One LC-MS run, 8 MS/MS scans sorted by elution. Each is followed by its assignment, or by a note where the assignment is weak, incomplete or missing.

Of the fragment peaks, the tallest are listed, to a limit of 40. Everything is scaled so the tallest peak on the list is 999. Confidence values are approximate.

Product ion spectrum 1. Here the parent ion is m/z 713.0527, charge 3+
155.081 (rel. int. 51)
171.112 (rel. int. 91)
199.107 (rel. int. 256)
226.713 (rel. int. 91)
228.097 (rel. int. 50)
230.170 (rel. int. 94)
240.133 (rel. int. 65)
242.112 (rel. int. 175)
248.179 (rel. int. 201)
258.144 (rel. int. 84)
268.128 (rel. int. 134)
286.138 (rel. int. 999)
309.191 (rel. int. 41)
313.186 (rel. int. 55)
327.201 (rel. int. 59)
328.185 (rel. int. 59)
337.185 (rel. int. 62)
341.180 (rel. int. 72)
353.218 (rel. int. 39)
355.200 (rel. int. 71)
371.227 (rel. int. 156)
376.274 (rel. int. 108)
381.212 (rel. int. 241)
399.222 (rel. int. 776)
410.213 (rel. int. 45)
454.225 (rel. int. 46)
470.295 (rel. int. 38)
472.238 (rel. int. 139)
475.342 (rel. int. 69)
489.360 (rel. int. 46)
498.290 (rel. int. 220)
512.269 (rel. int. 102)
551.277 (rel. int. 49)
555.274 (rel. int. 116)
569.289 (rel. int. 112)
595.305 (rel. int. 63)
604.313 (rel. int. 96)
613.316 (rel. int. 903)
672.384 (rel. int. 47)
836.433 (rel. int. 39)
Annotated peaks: {"230.170": "cleaved tag", "376.274": "y1", "475.342": "y2", "672.384": "b4"}
Suggested sequence: (tmt)-TQNVM(ox)AC(cam)QAVSNIVK(tmt) [60%]

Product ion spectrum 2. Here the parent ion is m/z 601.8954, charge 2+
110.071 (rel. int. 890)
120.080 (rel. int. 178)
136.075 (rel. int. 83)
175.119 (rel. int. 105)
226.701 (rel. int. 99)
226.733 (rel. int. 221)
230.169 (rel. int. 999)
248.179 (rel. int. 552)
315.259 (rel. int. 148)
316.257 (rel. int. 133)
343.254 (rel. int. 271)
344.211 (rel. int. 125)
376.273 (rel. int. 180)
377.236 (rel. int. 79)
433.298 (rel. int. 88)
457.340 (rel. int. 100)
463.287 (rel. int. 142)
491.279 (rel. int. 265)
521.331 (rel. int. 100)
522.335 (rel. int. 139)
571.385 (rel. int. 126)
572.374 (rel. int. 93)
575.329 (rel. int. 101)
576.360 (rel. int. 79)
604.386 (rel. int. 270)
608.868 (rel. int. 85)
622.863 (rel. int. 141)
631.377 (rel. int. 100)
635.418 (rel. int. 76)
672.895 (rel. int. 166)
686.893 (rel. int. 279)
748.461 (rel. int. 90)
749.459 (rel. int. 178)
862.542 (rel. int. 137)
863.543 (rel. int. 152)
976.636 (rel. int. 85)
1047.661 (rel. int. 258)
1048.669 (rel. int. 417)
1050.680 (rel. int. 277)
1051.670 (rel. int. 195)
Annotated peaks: {"230.169": "cleaved tag", "315.259": "a1", "343.254": "b1", "376.273": "y1", "433.298": "y2"}
Suggested sequence: (tmt)-LINLSGK(tmt) [90%]
Mods: a TMT 6/10/11-plex tag on the N-terminus and a TMT 6/10/11-plex tag on K7; Matched intensity: 21%; Backbone bonds with an ion: 3 of 6; Source protein: Photosystem II CP43 reaction center protein (psbC, P56778); Protein positions: 42-48

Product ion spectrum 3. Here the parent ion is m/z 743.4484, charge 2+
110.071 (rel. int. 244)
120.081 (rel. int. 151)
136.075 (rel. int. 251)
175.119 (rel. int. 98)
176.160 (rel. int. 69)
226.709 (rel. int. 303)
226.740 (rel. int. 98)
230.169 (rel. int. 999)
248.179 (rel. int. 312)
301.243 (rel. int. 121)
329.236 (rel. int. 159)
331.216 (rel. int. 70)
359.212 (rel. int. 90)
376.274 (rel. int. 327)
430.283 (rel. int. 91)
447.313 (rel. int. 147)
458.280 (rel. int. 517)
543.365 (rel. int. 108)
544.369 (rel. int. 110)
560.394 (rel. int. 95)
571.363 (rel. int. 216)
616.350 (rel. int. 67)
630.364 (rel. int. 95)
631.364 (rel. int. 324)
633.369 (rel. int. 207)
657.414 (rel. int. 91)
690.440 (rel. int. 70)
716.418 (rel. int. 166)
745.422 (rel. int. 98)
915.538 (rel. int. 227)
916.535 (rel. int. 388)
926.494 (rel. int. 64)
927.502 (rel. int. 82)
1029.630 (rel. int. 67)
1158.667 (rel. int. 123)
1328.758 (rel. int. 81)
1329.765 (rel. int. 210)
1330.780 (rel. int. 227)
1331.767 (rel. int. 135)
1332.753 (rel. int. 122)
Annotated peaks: {"230.169": "cleaved tag", "301.243": "a1", "329.236": "b1", "376.274": "y1", "430.283": "a2", "447.313": "y2", "458.280": "b2", "543.365": "a3", "560.394": "y3", "571.363": "b3", "915.538": "y6", "926.494": "b6"}
Suggested sequence: (tmt)-VELPEELAK(tmt) [99%]
Mods: a TMT 6/10/11-plex tag on the N-terminus and a TMT 6/10/11-plex tag on K9; Matched intensity: 41%; Backbone bonds with an ion: 6 of 8

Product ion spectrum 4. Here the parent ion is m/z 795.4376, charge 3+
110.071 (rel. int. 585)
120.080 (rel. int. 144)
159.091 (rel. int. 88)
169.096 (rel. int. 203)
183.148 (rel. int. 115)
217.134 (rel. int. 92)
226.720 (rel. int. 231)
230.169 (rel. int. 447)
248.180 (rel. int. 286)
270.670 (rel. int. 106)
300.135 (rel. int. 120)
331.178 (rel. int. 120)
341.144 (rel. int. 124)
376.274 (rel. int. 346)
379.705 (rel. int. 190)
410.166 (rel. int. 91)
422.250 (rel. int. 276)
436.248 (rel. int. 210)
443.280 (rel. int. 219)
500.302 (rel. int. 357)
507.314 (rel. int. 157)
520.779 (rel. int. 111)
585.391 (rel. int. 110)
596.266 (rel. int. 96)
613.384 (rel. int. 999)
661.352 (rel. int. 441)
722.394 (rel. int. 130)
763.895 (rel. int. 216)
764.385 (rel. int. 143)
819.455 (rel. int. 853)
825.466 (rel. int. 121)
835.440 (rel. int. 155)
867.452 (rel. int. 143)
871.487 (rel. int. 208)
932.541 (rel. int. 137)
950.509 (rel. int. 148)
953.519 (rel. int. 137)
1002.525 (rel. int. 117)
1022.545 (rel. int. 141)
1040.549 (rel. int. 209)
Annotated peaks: {"230.169": "cleaved tag", "300.135": "PAM internal", "341.144": "PDQ internal", "376.274": "y1", "500.302": "b4", "507.314": "y2", "585.391": "a5", "596.266": "PDQSPA internal", "613.384": "b5", "722.394": "y4", "819.455": "y5", "825.466": "b7", "932.541": "y6", "953.519": "b8", "1022.545": "b9-H2O", "1040.549": "b9"}
Suggested sequence: (tmt)-AGAAIPDQSPAMIIPSQMK(tmt) [99%]
Mods: a TMT 6/10/11-plex tag on the N-terminus and a TMT 6/10/11-plex tag on K19; Matched intensity: 49%; Backbone bonds with an ion: 10 of 18

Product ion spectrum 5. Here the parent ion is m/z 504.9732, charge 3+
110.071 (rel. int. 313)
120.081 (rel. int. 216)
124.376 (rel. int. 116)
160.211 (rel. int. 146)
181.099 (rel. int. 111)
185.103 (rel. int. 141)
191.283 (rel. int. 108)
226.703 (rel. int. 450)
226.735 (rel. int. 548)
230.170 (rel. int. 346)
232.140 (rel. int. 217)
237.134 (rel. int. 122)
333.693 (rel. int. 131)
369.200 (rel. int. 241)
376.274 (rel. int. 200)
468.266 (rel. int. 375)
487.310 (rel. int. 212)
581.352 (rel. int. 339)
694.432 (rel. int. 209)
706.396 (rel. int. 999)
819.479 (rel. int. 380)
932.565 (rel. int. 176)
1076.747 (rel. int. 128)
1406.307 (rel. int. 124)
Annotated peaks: {"110.071": "imm(H)", "120.081": "imm(F)", "185.103": "y3(2+)", "230.170": "cleaved tag", "232.140": "y2", "237.134": "VH internal", "369.200": "y3", "468.266": "y4", "581.352": "y5", "694.432": "y6", "706.396": "b4", "819.479": "b5", "932.565": "b6"}
Suggested sequence: (tmt)-FLTDLLLVHGR [99%]
Mods: a TMT 6/10/11-plex tag on the N-terminus; Matched intensity: 64%; Backbone bonds with an ion: 6 of 10; Source protein: Phospholipid-transporting ATPase 3 (ALA3, Q9XIE6); Protein positions: 883-893

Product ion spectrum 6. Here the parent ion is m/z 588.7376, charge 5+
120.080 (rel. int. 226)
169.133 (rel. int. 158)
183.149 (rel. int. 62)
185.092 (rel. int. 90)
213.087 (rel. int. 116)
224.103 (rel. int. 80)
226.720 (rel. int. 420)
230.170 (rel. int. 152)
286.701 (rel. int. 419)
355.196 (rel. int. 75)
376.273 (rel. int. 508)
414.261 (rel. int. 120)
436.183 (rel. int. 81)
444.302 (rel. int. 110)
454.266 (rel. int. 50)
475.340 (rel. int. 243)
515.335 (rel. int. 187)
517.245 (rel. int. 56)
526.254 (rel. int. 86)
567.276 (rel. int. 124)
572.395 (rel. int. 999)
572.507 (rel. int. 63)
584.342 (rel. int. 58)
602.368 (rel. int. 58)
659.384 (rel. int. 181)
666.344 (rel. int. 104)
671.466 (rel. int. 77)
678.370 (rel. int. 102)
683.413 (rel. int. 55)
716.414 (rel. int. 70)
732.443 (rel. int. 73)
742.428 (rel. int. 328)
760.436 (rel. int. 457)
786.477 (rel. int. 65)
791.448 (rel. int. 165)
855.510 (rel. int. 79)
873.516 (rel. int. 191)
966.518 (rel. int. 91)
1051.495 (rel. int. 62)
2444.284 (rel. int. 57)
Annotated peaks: {"185.092": "PD-CO internal", "213.087": "PD internal", "230.170": "cleaved tag", "286.701": "y3(2+)", "355.196": "PGSL internal", "376.273": "y1", "444.302": "b2", "454.266": "PGSLV internal", "475.340": "y2", "515.335": "b3", "567.276": "PDPGSL internal", "572.395": "y3", "602.368": "b4", "659.384": "b5", "671.466": "y4", "732.443": "a6", "742.428": "b6-H2O", "760.436": "b6", "786.477": "y5", "855.510": "b7-H2O", "873.516": "b7"}
Suggested sequence: (tmt)-TIASGTIPDPGSLVGSGTTVLDVPVK(tmt) [90%]
Mods: a TMT 6/10/11-plex tag on the N-terminus and a TMT 6/10/11-plex tag on K26; Matched intensity: 68%; Backbone bonds with an ion: 11 of 25

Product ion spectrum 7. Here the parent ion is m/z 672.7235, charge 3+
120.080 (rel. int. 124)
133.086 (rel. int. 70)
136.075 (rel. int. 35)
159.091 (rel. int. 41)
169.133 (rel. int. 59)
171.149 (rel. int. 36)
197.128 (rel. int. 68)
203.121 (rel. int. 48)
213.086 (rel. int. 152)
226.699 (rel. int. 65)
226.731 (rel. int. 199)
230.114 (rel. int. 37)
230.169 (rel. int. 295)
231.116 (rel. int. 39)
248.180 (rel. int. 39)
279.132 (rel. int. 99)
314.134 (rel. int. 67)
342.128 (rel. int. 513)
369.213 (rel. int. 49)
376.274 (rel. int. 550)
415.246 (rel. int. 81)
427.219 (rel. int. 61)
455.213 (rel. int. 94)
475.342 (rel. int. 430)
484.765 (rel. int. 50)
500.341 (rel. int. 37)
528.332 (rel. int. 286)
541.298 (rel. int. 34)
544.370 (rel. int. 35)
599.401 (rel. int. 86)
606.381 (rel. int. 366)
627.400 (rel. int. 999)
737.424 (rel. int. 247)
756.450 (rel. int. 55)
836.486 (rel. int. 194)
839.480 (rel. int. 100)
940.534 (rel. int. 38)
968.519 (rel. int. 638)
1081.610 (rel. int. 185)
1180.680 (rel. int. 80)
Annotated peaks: {"169.133": "VP-CO internal", "197.128": "VP internal", "203.121": "VM-CO internal", "213.086": "PD internal", "230.169": "cleaved tag", "231.116": "VM internal", "342.128": "PDE internal", "369.213": "y4(2+)", "376.274": "y1", "415.246": "b2", "455.213": "PDEI internal", "475.342": "y2", "500.341": "a3", "528.332": "b3", "599.401": "a4", "606.381": "y3", "627.400": "b4", "737.424": "y4", "836.486": "y5", "839.480": "b6", "940.534": "a7", "968.519": "b7", "1081.610": "b8", "1180.680": "b9"}
Suggested sequence: (tmt)-GQLVPDEIVVMMVK(tmt) [99%]
Mods: a TMT 6/10/11-plex tag on the N-terminus and a TMT 6/10/11-plex tag on K14; Matched intensity: 84%; Backbone bonds with an ion: 11 of 13

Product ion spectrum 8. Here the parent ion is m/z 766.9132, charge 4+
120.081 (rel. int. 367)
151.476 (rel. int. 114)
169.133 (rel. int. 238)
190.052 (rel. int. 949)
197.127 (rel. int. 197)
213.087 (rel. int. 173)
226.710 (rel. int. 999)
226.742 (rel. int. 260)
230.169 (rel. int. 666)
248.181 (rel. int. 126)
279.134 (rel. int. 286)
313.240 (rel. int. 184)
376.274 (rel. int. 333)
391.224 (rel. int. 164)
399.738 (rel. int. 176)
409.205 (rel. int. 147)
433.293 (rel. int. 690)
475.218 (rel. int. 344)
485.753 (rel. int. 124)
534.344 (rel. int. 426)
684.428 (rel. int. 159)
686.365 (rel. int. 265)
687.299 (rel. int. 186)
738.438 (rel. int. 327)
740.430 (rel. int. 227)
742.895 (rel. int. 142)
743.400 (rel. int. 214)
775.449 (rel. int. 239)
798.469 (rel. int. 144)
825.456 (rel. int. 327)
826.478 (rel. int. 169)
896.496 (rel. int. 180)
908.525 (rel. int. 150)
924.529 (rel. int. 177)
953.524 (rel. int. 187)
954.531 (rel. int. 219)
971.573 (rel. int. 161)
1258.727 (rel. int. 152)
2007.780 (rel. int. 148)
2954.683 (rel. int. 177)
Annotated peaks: {"120.081": "imm(F)", "190.052": "b1", "230.169": "cleaved tag", "376.274": "y1", "409.205": "PDPV internal", "433.293": "y2", "475.218": "DPVY internal", "485.753": "b6-NH3(2+)", "534.344": "y3", "684.428": "PTQK(tmt) internal", "687.299": "PDPVYD internal", "738.438": "y5", "825.456": "y6", "826.478": "y14-H2O(2+)", "896.496": "y7", "924.529": "y16-H2O(2+)", "953.524": "y8", "954.531": "y8 iso1"}
Suggested sequence: (ac)-M(ox)NPTQK(tmt)PDPVYDIVILGASGFTGK(tmt) [90%]
Mods: acetylation on the N-terminus, oxidation on M1, a TMT 6/10/11-plex tag on K6 and a TMT 6/10/11-plex tag on K24; Matched intensity: 55%; Backbone bonds with an ion: 8 of 23; Source protein: Saccharopine dehydrogenase NADP binding domain-containing protein (C24_LOCUS23926, A0A5S9Y997); Protein positions: 1-24

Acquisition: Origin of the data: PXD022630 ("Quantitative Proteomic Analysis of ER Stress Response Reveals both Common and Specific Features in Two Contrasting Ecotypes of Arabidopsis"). Source organism: Arabidopsis thaliana. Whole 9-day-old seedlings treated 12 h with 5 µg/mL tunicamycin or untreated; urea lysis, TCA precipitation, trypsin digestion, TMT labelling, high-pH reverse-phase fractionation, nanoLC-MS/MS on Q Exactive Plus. Sample details: material: whole seedlings. For digestion, trypsin was used. Fragmentation used: HCD.